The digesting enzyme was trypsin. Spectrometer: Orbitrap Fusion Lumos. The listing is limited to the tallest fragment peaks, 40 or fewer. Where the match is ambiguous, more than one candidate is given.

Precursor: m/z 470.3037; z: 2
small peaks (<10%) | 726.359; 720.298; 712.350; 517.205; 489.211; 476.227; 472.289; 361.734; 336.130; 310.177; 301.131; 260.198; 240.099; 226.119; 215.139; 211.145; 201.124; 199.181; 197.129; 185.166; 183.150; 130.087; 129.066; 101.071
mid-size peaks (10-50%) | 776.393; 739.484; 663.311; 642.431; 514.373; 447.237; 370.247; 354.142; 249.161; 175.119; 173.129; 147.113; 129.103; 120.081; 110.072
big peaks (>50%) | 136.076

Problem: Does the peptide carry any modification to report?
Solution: The answer is no.

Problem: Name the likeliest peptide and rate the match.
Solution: TVPQLLIR
Confidence: fairly confident

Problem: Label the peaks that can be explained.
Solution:
- 175.119: y1 +R
- 514.373: y4 +LLI
- 642.431: y5 +Q
- 739.484: y6 +P
- 370.247: y6^2
- 201.124: b2 +TV
- 361.734: y6-NH3^2
- 173.129: a2
- 101.071: imm Q

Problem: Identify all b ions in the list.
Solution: b2.

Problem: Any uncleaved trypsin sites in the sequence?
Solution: None were missed.

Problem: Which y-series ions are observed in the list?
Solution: y1, y4, y5 and y6.

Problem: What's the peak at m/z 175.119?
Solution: You are looking at y1 at m/z 175.119, which corresponds to the last residue (R), charge 1+.